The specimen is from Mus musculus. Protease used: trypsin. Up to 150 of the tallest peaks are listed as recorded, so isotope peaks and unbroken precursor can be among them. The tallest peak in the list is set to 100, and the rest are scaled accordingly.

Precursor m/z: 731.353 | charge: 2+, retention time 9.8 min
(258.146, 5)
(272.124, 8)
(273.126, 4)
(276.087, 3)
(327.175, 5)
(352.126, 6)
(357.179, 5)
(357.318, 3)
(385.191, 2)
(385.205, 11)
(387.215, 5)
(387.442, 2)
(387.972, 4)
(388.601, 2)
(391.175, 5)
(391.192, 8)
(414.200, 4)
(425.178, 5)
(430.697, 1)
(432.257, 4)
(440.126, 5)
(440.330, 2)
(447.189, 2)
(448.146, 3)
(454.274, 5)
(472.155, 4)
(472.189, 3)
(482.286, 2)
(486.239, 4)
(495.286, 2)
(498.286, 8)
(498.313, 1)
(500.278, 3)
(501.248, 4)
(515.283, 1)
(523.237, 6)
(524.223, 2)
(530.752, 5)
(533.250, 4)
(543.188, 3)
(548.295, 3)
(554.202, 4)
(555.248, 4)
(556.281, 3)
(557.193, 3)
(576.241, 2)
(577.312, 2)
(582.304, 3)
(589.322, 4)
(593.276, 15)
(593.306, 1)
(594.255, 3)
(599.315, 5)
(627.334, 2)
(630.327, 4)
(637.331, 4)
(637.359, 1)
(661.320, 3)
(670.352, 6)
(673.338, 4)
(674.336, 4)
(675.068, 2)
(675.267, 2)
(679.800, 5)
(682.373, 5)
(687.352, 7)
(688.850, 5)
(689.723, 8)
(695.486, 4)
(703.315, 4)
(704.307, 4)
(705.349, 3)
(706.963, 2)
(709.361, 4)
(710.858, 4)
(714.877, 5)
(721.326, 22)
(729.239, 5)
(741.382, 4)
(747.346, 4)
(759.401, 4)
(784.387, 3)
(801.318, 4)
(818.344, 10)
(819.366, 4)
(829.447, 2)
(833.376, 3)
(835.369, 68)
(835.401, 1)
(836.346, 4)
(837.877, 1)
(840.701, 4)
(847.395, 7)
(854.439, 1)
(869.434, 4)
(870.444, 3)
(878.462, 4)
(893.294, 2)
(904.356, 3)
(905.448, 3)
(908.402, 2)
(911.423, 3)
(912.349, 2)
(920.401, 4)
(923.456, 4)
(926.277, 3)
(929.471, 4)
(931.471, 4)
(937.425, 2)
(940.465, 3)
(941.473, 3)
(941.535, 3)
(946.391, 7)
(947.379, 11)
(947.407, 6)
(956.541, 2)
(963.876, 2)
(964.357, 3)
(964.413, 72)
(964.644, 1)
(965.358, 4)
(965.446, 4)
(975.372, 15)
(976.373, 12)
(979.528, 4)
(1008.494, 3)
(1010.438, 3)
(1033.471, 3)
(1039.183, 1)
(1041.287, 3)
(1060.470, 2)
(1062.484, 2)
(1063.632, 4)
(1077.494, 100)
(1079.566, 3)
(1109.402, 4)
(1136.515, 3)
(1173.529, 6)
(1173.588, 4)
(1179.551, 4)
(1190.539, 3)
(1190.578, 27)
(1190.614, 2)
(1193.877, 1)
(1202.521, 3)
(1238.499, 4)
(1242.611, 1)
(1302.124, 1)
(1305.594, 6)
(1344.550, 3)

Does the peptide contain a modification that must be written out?
Yes. Modification(s): carbamidomethylation on the N-terminus.

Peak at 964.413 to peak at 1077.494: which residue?
Between the peaks lies a gap of 113.081, matching leucine or isoleucine (L/I), for which the residue mass is 113.084.

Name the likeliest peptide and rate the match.
[+57.0215]-VDILENQAMDTR
Confidence: strong

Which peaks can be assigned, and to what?
y3 391.192, y5 593.276, y6 721.326, y7 835.369, y8 964.413, y9 1077.494, y10 1190.578, y11 1305.594, b2 272.124, b3 385.205, b4 498.286, b5 627.334, b6 741.382, b7 869.434, b8 940.465, y5-17 576.241, y6-18 703.315, y6-17 704.307, y7-17 818.344, y8-18 946.391, y8-17 947.379, y9-17 1060.470, b8-17 923.456, b7 iso1 870.444, b8 iso1 941.473

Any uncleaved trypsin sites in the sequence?
Zero missed sites.